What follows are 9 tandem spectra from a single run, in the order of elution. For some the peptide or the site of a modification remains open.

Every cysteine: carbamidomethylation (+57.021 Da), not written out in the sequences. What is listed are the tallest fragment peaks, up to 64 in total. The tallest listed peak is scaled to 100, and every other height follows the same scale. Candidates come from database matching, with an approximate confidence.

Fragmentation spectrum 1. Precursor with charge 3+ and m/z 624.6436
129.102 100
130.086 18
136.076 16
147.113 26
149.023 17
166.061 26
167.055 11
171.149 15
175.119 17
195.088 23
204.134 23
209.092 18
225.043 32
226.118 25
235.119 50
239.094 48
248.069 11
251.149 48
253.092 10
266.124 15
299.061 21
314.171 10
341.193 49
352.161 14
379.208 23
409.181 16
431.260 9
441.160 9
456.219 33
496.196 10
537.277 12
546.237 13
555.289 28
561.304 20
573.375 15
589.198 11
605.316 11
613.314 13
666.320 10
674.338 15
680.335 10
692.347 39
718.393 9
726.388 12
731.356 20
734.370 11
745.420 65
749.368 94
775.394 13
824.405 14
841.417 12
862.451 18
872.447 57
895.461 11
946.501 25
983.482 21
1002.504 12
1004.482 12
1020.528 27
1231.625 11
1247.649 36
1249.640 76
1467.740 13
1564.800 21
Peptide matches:
1. DKPHM[Oxidation]NIGTIGHVDHGK (prob. 0.99)
Modified residues: oxidation on M5
Elemental formula: C79H126N26O25S
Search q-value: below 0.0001
Protein: Elongation factor Tu (G4V780)
Explained peaks: {"y1-H2O": 129.10, "y1-NH3": 130.09, "y1": 147.11, "y2": 204.13, "b2-H2O": 226.12, "y3": 341.19, "internal HVD": 352.16, "internal GHVD": 409.18, "y4": 456.22, "internal PHM[Oxidation]N": 496.20, "y5-H2O": 537.28, "y5": 555.29, "y6-H2O": 674.34, "y6": 692.35, "y7-H2O": 731.36, "y7": 749.37, "y8": 862.45, "y10-H2O": 1002.50, "y10": 1020.53, "y12": 1247.65, "y14-CH4SO": 1467.74, "y15-CH4SO": 1564.80}

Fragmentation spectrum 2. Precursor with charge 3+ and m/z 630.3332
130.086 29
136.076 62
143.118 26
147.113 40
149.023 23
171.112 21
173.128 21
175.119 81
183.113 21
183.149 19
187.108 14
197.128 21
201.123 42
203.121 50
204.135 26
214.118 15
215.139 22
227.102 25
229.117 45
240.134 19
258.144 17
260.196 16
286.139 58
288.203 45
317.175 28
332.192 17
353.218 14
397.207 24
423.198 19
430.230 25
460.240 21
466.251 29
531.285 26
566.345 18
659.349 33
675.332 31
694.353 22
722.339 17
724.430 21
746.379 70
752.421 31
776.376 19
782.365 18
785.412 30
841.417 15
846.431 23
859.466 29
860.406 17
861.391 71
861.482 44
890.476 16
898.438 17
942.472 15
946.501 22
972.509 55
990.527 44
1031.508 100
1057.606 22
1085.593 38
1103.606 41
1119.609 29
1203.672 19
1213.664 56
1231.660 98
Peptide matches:
1. RPIAQWHTLQPMPEKG (prob. 0.90)
Modified residues: none
Elemental formula: C85H133N25O22S
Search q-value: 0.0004
Explained peaks: {"b3-H2O^2+": 175.12, "y2-NH3": 187.11, "y2": 204.14, "y4": 430.23, "b5": 566.35, "a6": 724.43, "b6": 752.42, "b8-H2O": 972.51, "b8": 990.53, "b9-H2O": 1085.59, "b9": 1103.61, "a10": 1203.67, "b10-H2O": 1213.66, "b10": 1231.66}

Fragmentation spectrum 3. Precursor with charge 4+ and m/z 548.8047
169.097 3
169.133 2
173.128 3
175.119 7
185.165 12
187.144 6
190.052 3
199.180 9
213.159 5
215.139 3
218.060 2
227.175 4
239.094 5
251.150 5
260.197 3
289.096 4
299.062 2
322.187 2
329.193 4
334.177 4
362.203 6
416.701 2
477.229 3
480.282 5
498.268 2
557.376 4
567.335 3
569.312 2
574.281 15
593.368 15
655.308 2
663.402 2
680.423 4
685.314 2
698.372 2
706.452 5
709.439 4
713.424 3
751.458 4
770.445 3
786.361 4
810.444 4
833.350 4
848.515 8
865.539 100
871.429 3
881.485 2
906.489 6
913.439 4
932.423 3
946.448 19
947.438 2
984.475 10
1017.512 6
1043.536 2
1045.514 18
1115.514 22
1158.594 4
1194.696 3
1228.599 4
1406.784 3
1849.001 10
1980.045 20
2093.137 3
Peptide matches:
1. VLMATNRPDTLDPALVRPGR (prob. 0.90)
Modified residues: none
Elemental formula: C94H162N30O28S
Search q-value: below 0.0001
Explained peaks: {"internal PA": 169.10, "y1": 175.12, "a2": 185.17, "internal TL-CO": 187.14, "b2": 213.16, "internal TL": 215.14, "y3": 329.19, "b5-H2O": 498.27, "y5-NH3": 567.34, "y6-NH3": 680.42, "y19^3+": 698.37, "y7-NH3": 751.46, "y8-NH3": 848.52, "y8": 865.54, "y11": 1194.70, "y13": 1406.78, "y17": 1849.00, "y18": 1980.05, "y19": 2093.14}

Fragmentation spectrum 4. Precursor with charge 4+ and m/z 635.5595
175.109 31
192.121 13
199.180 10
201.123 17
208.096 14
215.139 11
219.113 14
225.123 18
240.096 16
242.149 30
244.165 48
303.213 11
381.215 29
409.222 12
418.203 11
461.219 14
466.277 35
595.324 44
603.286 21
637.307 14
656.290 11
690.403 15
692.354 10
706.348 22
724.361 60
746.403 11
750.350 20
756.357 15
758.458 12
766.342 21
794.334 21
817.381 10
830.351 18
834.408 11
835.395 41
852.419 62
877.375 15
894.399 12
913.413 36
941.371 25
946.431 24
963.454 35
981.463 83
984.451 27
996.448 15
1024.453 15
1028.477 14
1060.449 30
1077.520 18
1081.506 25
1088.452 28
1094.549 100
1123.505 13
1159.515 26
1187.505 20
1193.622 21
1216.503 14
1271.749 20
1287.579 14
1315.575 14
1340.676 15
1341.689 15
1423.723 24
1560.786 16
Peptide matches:
1. LQQFFNHHM[Oxidation]FVLEQEEYKR (prob. 0.99)
Modified residues: oxidation on M9
Elemental formula: C116H167N31O32S
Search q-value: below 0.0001
Explained peaks: {"b2-NH3": 225.12, "b2": 242.15, "y2": 303.21, "y6-NH3^2+": 418.20, "y3": 466.28, "y4": 595.32, "y5-H2O": 706.35, "y5": 724.36, "y6-H2O": 834.41, "y6-NH3": 835.40, "y6": 852.42, "y7-H2O": 963.45, "y7": 981.46, "b16-H2O^2+": 1028.48, "y8-NH3": 1077.52, "y8": 1094.55, "y9": 1193.62, "y10": 1340.68, "y10 isotope": 1341.69, "y11-CH4SO": 1423.72, "y12-CH4SO": 1560.79}

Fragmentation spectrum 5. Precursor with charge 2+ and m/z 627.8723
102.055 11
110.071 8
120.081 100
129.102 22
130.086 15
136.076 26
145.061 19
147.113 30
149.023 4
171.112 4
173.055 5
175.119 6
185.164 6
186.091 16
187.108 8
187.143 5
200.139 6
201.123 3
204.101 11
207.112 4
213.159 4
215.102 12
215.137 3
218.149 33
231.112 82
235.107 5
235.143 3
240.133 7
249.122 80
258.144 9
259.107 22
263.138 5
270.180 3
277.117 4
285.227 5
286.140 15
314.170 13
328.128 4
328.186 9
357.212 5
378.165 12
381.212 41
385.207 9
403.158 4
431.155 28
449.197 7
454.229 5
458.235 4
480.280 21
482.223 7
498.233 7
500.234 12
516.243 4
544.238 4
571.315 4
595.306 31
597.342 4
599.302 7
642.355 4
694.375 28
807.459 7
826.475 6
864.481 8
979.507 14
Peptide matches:
1. LTTIALALGPER (prob. 0.90)
Modified residues: none
Elemental formula: C56H99N15O17
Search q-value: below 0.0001
Protein: Serine/threonine protein phosphatase 2a regulatory subunit A, putative (G4LUR0)
Explained peaks: {"imm. E": 102.06, "y1": 175.12, "a2": 187.14, "b2": 215.14, "y4": 458.24, "y5": 571.32, "y6": 642.36, "y8": 826.48}

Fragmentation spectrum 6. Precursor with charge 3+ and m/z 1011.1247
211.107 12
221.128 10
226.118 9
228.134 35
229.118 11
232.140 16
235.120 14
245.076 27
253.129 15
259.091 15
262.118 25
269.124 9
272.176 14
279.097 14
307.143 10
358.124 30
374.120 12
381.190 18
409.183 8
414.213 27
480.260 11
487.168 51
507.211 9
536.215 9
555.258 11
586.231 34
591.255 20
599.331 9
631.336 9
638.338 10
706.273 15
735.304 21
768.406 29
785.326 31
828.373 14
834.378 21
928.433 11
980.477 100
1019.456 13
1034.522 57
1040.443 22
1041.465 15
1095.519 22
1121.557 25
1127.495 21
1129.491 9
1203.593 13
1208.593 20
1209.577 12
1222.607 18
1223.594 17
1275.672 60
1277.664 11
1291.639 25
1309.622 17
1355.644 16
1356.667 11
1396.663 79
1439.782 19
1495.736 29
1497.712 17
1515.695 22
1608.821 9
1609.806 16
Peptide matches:
1. YDLDFKNPHSAESTWLSPDAMANMYK (prob. 0.60)
Explained peaks: {"b2": 279.10, "b4": 507.21, "y4": 555.26, "y7": 828.37, "y9": 1040.44, "y10": 1127.50, "b20-NH3^2+": 1129.49}

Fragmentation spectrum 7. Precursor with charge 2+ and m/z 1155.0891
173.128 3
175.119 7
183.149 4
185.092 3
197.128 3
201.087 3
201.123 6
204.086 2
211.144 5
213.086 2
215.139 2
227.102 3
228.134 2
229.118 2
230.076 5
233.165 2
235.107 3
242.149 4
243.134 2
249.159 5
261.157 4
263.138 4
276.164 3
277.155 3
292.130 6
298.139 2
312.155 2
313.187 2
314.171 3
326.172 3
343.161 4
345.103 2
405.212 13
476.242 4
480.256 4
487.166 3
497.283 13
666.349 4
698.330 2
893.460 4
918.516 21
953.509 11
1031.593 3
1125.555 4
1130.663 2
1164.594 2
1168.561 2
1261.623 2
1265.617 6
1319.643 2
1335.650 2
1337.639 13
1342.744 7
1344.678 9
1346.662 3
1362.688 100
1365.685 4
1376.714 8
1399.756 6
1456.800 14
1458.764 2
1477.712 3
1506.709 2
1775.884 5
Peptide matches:
1. TDNDFFLGGPDVLPPGAVPPGAR (prob. 0.90)
Modified residues: none
Elemental formula: C105H157N27O32
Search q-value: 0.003
Protein: Putative proteasome inhibitor (G4VGG1)
Explained peaks: {"y1": 175.12, "y5-NH3": 480.26, "y5": 497.28, "y10": 918.52, "y11": 1031.59, "y12": 1130.66, "y14": 1342.74, "y15": 1399.76, "y16": 1456.80}

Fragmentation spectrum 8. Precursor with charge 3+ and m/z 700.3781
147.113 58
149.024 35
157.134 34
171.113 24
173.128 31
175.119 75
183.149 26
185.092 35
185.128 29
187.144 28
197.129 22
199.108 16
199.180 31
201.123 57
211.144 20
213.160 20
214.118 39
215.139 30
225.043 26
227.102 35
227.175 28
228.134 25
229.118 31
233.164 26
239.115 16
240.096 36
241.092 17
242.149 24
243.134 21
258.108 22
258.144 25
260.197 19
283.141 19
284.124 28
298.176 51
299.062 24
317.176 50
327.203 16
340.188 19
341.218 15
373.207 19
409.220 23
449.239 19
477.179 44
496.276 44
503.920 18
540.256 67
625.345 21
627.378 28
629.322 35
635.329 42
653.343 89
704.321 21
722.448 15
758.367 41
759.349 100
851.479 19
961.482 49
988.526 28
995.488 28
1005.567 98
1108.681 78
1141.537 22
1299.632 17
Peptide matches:
1. HTVAMLLGDGVGPELLSYVK (prob. 0.99)
Modified residues: none
Elemental formula: C95H155N23O28S
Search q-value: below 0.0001
Protein: Isocitrate dehydrogenase [NAD] subunit, mitochondrial (G4V5Y0)
Explained peaks: {"y1": 147.11, "internal GVG": 214.12, "b2": 239.12, "internal GPE": 284.12, "internal PEL": 340.19, "b4": 409.22, "y4": 496.28, "b5": 540.26, "a6": 625.35, "b6-H2O": 635.33, "b6": 653.34, "y6": 722.45, "y7": 851.48, "y9-NH3": 988.53, "b10": 995.49, "y9": 1005.57}

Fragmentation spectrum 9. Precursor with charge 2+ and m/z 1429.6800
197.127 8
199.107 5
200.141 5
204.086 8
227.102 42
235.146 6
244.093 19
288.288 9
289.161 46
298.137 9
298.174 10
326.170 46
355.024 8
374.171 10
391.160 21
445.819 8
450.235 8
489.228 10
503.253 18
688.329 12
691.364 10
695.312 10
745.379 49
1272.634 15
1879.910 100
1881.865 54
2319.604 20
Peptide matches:
1. DQFPEVYVPTVFENYVADIEVDNR (prob. 0.60)
Explained peaks: {"b2": 244.09, "y2": 289.16, "internal VPT": 298.17, "internal PEV": 326.17, "internal FPE": 374.17, "b3": 391.16, "y4": 503.25, "internal PTVFEN": 688.33, "y6": 745.38}

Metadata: The biological source of the sample is Schistosoma mansoni. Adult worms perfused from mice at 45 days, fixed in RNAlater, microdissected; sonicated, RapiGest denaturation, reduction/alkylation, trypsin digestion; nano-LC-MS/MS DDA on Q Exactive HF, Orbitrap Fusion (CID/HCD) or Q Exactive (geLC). The sample: material: male head; time: adult, 45 days after mouse infection; sex: male. Protein cleavage by trypsin.